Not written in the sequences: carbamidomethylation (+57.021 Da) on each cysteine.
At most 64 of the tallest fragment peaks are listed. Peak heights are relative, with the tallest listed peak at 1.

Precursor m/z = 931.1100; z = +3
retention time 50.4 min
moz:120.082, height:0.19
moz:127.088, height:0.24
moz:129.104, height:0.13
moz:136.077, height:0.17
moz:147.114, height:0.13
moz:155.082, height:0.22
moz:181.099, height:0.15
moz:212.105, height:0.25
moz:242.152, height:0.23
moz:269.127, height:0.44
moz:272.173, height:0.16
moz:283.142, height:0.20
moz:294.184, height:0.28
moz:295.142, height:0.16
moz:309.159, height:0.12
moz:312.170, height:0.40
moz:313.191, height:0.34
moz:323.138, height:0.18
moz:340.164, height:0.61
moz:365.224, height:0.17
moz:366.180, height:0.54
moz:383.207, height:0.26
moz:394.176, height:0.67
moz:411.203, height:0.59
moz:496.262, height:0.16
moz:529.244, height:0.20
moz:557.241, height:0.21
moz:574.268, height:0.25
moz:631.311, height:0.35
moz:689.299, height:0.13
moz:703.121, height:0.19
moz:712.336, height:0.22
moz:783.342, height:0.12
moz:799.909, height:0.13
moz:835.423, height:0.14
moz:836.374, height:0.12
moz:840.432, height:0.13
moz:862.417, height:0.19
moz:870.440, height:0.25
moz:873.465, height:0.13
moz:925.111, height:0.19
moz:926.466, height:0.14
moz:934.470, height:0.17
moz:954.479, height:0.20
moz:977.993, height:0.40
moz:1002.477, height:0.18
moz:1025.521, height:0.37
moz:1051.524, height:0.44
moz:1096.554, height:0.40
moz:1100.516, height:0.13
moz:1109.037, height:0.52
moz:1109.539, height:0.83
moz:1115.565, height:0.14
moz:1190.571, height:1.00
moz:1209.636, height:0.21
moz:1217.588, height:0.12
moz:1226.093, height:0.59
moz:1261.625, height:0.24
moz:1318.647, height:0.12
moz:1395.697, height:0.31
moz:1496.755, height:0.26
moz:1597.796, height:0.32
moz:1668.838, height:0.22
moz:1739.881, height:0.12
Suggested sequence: GPNAAYDFSQAATTGELAANKSEMAFK via the M+1 peak (90%)
Modifications: none
Chemical formula: C121H184N32O42S
Theoretical neutral mass: 2789.2967 Da
Share of listed intensity explained: 79%
From protein: Melanoma-associated antigen D1 (MAGED1, Q9Y5V3)
Position in protein: 121-147
Organism: Homo sapiens
Neutral mass: 2790.308 Da (M+1 peak)
Order taken from the database: G1-P2, G15-E16, S22-E23
Interpreted peaks: 120.082 -> imm F, 127.088 -> a2, 129.104 -> y1-H2O, 136.077 -> imm Y, 147.114 -> y1, 155.082 -> b2, 212.105 -> int PN, 269.127 -> b3, 283.142 -> int PNA, 294.184 -> y2, 312.170 -> a4, 323.138 -> b4-NH3, 340.164 -> b4, 365.224 -> y3, 383.207 -> a5, 394.176 -> b5-NH3, 411.203 -> b5, 496.262 -> y4, 557.241 -> b6-NH3, 574.268 -> b6, 689.299 -> b7, 712.336 -> y6, 836.374 -> b8, 840.432 -> y7, 870.440 -> y17^2+, 925.111 -> precursor-NH3^3+, 934.470 -> y18^2+, 954.479 -> y8, 977.993 -> y19^2+, 1025.521 -> y9, 1051.524 -> y20^2+, 1096.554 -> y10, 1100.516 -> y21-NH3^2+, 1109.037 -> y21^2+, 1109.539 -> y21^2+ M+1, 1190.571 -> y22^2+, 1209.636 -> y11, 1217.588 -> y23-NH3^2+, 1226.093 -> y23^2+, 1261.625 -> y24^2+, 1318.647 -> y25^2+, 1395.697 -> y13, 1496.755 -> y14, 1597.796 -> y15, 1668.838 -> y16, 1739.881 -> y17

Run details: Sample: Homo sapiens. Proteins were proteolysed with trypsin. Fragmentation technique: HCD.